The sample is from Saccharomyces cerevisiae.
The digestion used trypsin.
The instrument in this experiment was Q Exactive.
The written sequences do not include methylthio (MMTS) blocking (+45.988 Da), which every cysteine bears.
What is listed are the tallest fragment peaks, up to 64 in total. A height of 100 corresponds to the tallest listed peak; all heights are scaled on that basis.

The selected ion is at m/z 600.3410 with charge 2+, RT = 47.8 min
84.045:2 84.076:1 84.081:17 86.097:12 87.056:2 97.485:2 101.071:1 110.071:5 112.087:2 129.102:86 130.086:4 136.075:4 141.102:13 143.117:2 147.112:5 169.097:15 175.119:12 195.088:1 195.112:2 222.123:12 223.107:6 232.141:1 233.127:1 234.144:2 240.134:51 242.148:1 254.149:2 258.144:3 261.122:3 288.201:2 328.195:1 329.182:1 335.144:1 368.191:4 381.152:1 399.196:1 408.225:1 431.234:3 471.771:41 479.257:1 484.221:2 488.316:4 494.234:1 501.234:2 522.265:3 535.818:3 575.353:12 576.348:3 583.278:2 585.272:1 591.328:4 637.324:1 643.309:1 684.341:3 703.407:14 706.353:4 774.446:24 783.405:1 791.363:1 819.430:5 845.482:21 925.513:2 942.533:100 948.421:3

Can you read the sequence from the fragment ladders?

A precursor at m/z 600.3410 with charge 2+ means a neutral mass of 1198.667 Da.

From the C-terminus, the y series, with water plus one proton (19.018) as its origin:
y1 175.119: +156.101 = R
y2 288.201: +113.082 = L/I
y4 488.316: +200.115 = possibly L/I + S, or T + V
y5 575.353: +87.037 = S
y6 703.407: +128.054 = Q
y7 774.446: +71.039 = A
y8 845.482: +71.036 = A
y9 942.533: +97.051 = P
Beyond the last y ion, up to the whole peptide (MH+): 257.14 = possibly E + K, or R + T

Combined: [gap 257.14]PAAQS[gap 200.115]LR. These steps give only the mass of each gap. Read L as L or I.

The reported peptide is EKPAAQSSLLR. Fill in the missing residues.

EK accounts for the 257.14 gap (calc. 257.138).
SL accounts for the 200.115 gap (calc. 200.116).
The peptide's calculated mass is 1198.667 Da.

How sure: 99%
Fragment assignments:
175.119 y1
288.201 y2
488.316 y4
575.353 y5
703.407 y6
774.446 y7
845.482 y8
942.533 y9
471.771 y9^2
535.818 y10^2
258.144 b2
925.513 y9-NH3
240.134 b2-H2O
408.225 b4-H2O
479.257 b5-H2O
591.328 p-H2O^2
141.102 internal PA-CO
169.097 internal PA
368.191 internal PAAQ
84.045 E-H2O immonium
84.081 K-NH3 immonium
86.097 L/I immonium
101.071 Q immonium
112.087 R-NH3 immonium